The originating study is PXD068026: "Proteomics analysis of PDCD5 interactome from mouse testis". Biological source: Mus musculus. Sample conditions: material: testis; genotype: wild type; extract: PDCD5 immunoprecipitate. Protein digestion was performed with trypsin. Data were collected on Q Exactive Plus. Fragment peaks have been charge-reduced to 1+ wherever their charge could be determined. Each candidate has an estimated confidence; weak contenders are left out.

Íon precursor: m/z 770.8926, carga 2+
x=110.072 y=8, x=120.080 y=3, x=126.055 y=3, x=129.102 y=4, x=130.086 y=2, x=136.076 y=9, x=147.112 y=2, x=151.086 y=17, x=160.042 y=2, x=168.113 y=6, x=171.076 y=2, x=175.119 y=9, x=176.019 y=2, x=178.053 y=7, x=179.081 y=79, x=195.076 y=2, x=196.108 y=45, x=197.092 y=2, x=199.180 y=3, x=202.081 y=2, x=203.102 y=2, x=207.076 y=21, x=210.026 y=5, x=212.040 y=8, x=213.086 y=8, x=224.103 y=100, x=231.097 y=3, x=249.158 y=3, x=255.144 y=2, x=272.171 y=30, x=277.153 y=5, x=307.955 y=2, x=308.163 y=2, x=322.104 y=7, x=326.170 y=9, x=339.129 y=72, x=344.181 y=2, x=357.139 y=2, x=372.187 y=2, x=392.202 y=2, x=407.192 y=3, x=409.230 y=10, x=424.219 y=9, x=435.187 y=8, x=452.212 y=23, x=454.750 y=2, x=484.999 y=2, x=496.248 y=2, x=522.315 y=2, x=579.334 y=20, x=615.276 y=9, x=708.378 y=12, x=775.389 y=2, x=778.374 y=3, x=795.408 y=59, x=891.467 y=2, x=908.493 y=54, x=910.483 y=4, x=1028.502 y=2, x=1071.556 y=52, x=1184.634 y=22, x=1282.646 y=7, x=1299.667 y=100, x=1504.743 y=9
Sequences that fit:
1. (ac)-QADLYISEGLHPR (prob. 50%)
Measured neutral mass: 1539.771 Da
Peak identities: 110.072 [imm(H)], 136.076 [imm(Y)], 171.076 [b(1)], 175.119 [y(1)], 224.103 [b(2)-H2O], 249.158 [int. LY-CO], 255.144 [y(2)-NH3], 272.171 [y(2)], 277.153 [int. LY], 339.129 [b(3)-H2O], 357.139 [b(3)], 392.202 [y(3)-NH3], 409.230 [y(3)], 452.212 [b(4)-H2O], 454.750 [y(8)^2+], 522.315 [y(4)], 579.334 [y(5)], 615.276 [b(5)-H2O], 708.378 [y(6)], 795.408 [y(7)], 891.467 [y(8)-NH3], 908.493 [y(8)], 1071.556 [y(9)], 1184.634 [y(10)], 1282.646 [y(11)-NH3], 1299.667 [y(11)]